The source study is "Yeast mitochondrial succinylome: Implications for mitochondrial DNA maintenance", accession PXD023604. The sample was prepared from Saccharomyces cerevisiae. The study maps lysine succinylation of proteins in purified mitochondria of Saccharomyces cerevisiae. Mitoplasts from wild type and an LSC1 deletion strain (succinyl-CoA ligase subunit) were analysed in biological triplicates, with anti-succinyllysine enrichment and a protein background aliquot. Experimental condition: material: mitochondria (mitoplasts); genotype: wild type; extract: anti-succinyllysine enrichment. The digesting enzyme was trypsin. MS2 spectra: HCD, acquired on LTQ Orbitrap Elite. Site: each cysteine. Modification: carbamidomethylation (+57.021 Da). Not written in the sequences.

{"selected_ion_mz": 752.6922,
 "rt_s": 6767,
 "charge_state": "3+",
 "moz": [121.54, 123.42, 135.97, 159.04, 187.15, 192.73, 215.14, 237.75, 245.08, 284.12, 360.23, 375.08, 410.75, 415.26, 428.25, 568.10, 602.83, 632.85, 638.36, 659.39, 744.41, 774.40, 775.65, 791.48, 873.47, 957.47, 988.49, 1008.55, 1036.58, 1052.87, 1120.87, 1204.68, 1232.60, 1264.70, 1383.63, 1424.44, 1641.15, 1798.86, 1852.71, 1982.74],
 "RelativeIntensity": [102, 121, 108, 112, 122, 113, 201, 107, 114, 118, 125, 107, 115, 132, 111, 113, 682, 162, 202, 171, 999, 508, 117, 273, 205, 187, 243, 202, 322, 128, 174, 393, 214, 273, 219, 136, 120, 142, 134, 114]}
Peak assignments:
187.15: a2
215.14: b2
360.23: y4
415.26: b4
774.40: y8
873.47: y9
988.49: y10
Interpretation: ITTVYK(succ)AM(ox)EDDVDEAVAAAK (90%)
Modifications: succinylation on K6 and oxidation on M8; Formula: C96H154N22O38S; Cleavages seen: 6 of 19; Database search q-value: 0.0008